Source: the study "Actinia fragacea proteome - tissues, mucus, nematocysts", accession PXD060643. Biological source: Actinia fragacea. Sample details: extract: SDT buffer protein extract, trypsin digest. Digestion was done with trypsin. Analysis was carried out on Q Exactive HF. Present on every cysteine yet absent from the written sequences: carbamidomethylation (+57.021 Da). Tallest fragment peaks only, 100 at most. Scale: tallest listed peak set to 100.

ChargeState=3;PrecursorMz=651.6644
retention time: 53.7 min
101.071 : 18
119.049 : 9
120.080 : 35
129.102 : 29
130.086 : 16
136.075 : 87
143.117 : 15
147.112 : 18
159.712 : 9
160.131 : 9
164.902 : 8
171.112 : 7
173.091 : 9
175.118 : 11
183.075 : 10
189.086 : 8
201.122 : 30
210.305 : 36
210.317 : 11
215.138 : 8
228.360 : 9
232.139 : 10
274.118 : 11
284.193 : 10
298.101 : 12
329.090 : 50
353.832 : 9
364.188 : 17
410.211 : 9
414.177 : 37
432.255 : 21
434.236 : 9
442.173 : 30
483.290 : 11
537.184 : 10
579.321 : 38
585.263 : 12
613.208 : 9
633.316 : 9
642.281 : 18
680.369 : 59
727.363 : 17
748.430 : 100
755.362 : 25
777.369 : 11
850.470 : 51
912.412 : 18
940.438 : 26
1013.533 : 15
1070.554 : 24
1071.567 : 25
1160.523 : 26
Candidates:
1. TDRPDGLQGYGLTFTVGR (99%)
Molecular formula: C85H133N25O28
Backbone bonds with an ion: 12 of 17
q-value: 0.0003
Observed mass: 1951.971 Da
Residues the ladder does not order: T1-D5, T15-V16
Fragment assignments: immonium Q = 101.071, immonium F = 120.080, immonium Y = 136.075, internal GL-CO = 143.117, internal GL = 171.112, y1 = 175.118, a2 = 189.086, internal TV = 201.122, internal LT = 215.138, y2 = 232.139, y4 = 432.255, y5 = 579.321, b5 = 585.263, b6 = 642.281, y6 = 680.369, a7 = 727.363, b7 = 755.362, y8 = 850.470, b9 = 940.438, y9 = 1013.533, y10 = 1070.554, y10 M+1 = 1071.567, b11 = 1160.523